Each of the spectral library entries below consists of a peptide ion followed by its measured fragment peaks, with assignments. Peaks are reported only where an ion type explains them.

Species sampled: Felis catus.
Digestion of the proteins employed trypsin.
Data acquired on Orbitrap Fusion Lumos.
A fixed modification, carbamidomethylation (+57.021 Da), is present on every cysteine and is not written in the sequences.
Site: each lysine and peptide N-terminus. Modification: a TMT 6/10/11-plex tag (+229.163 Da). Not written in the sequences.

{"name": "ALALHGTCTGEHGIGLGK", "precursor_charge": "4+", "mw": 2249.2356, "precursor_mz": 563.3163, "masses": [603.400, 110.071, 598.410, 670.842, 512.257, 433.296, 485.326, 493.250, 773.503, 758.389, 230.169, 368.238, 716.483, 546.379, 396.749, 376.275, 661.836, 568.959, 414.290, 606.321, 455.786, 767.881, 447.273, 559.062, 597.316, 735.466, 729.878, 195.087, 749.383], "heights": [100, 85, 69, 66, 64, 55, 45, 34, 31, 27, 19, 19, 19, 17, 15, 14, 14, 14, 11, 10, 10, 10, 8, 7, 7, 7, 6, 6, 6], "label": ["y4", "imm H", "b4", "b11++", "b13+++", "y2", "b3", "b12+++", "y6", "y13++", "whole tag", "b5++", "y5", "y3", "b6++", "y1", "b11-H2O++", "b15+++", "b2", "b10++", "y7++", "b13++", "b7++", "precursor-NH3++++", "b10-H2O++", "b5", "y12++", "internal-HG", "y13-H2O++"]}
Probability: 99%

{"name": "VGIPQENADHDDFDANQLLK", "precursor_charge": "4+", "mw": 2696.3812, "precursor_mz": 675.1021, "masses": [489.358, 891.907, 376.275, 499.343, 602.442, 927.426, 760.860, 984.448, 230.169, 386.259, 883.399, 1153.601, 471.348, 703.347, 834.395, 1039.963, 713.473, 1048.477, 724.452, 882.904, 853.495, 110.071, 226.117, 329.238, 645.834, 1038.575, 975.442, 967.542, 243.108], "heights": [100, 71, 56, 55, 31, 26, 25, 14, 14, 14, 13, 13, 12, 10, 9, 9, 8, 7, 7, 7, 6, 6, 6, 5, 5, 5, 5, 4, 4], "label": ["y2", "b14++", "y1", "b3", "y3", "b15++", "b12++", "b16++", "whole tag", "b2", "b14-NH3++", "b9", "a3", "b11++", "b13++", "b17-NH3++", "y4-NH3", "b17++", "b5", "b14-H2O++", "b6", "imm H", "internal-PQ", "b1", "b10++", "b8", "b16-H2O++", "b7", "internal-NQ"]}
Probability: 99%

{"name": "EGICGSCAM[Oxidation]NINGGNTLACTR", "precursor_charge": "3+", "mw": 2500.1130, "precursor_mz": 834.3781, "masses": [1063.493, 1064.472, 230.170, 746.369, 993.425, 133.042, 949.449, 689.348, 1176.586, 1045.476, 529.317, 892.426, 965.437, 815.392, 507.235], "heights": [100, 43, 40, 31, 28, 27, 25, 25, 24, 23, 21, 20, 20, 19, 17], "label": ["y10", "b8", "whole tag", "b5", "b7", "imm C(cam)", "y9", "b4", "y11", "y10-H2O", "b3", "y8", "a7", "b6-H2O", "y4"]}
Probability: 99%

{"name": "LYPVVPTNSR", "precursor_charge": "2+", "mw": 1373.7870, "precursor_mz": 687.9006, "masses": [230.170, 869.483, 1032.547, 343.253, 506.317, 315.259, 801.506, 574.294, 557.267, 702.439, 478.322, 175.118, 678.894, 773.513, 673.363], "heights": [100, 87, 60, 55, 47, 32, 29, 28, 23, 22, 12, 11, 10, 7, 7], "label": ["whole tag", "y8", "y9", "b1", "b2", "a1", "b5", "y5", "y5-NH3", "b4", "a2", "y1", "precursor-H2O++", "a5", "y6"]}
Probability: 99%

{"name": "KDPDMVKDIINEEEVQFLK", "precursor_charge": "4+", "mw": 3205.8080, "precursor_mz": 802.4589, "masses": [376.273, 351.729, 230.169, 636.423, 782.088, 489.357, 120.080, 539.644, 764.481, 1172.623, 739.074, 457.767, 808.962, 865.502, 696.058, 653.047, 979.062, 1222.166, 702.448, 747.458], "heights": [100, 66, 63, 46, 45, 44, 38, 37, 37, 31, 30, 26, 25, 24, 18, 18, 17, 14, 13, 13], "label": ["y1", "b2++", "whole tag", "y3", "b14+++", "y2", "imm F", "b8+++", "y4", "b14++", "b13+++", "b4++", "b8++", "b9++", "b12+++", "b11+++", "b11++", "b15++", "b2", "y4-NH3"]}
Probability: 99%